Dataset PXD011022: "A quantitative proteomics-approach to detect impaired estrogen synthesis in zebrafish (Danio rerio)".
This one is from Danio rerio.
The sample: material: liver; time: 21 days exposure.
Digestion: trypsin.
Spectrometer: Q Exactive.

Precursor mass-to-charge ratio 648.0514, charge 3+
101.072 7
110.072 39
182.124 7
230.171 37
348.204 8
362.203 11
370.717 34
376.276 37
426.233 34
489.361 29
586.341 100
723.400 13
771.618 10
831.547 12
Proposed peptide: (tmt)-GIADHQLFTQILK(tmt)
P(correct): 0.99
Mods: a TMT 6/10/11-plex tag on the N-terminus and a TMT 6/10/11-plex tag on K13; Formula: C84[13C]8H150N20[15N]2O23; Monoisotopic mass: 1941.1453 Da; Precursor error: -6.7 ppm; Explained intensity: 84%; Precursor neutral mass: 1941.132 Da
Fragment ions: immonium Q = 101.072, immonium H = 110.072, intact tag = 230.171, b_5++ = 362.203, y_1+ = 376.276, b_6++ = 426.233, y_2+ = 489.361, b_4+ = 586.341, b_5+ = 723.400, y_5+ = 831.547